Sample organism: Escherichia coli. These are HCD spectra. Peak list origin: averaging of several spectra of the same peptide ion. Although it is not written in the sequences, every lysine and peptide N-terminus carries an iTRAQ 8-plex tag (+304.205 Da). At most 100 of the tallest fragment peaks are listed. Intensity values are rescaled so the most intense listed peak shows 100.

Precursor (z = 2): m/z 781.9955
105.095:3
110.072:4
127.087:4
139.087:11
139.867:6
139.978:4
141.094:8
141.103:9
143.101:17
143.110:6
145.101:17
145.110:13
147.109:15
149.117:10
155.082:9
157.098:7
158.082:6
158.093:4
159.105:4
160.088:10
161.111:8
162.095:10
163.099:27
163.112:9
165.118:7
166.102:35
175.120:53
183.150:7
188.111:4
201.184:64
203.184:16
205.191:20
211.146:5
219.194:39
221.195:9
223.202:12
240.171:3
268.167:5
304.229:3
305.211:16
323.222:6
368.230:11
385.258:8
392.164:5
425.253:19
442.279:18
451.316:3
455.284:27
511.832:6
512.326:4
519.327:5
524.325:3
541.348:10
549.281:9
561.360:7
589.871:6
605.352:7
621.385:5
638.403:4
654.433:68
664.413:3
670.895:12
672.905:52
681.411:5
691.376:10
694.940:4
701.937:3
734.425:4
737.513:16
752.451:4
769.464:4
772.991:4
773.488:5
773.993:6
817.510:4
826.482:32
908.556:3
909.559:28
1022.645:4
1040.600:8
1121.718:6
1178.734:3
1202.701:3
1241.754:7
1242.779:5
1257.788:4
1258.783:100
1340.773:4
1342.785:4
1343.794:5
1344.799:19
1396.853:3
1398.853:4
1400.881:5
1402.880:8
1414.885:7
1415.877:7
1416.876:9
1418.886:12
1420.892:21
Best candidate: KGDIVGPIR (confidence 99%)
Calculated mass: 1561.9765 Da | Matched intensity: 39% | Cleavages seen: 8 of 8 | From protein: Chaperone SurA (surA, P0ABZ6) | Residues: 252-260
Fragment assignments:
* 158.093 = y1-NH3
* 175.120 = y1
* 268.167 = int. GPI
* 305.211 = cleaved tag
* 368.230 = y3-NH3
* 385.258 = y3
* 425.253 = y4-NH3
* 442.279 = y4
* 511.832 = b4++
* 512.326 = b4++ isotope
* 524.325 = y5-NH3
* 541.348 = y5
* 561.360 = b5++
* 589.871 = b6++
* 638.403 = b7++
* 654.433 = y6
* 694.940 = b8++
* 737.513 = b1
* 752.451 = y7-NH3
* 769.464 = y7
* 772.991 = prec-H2O++
* 773.488 = prec-NH3++
* 773.993 = prec-NH3++ isotope
* 826.482 = y8
* 909.559 = b3
* 1022.645 = b4
* 1121.718 = b5
* 1178.734 = b6
* 1257.788 = b7-H2O
* 1258.783 = b7-NH3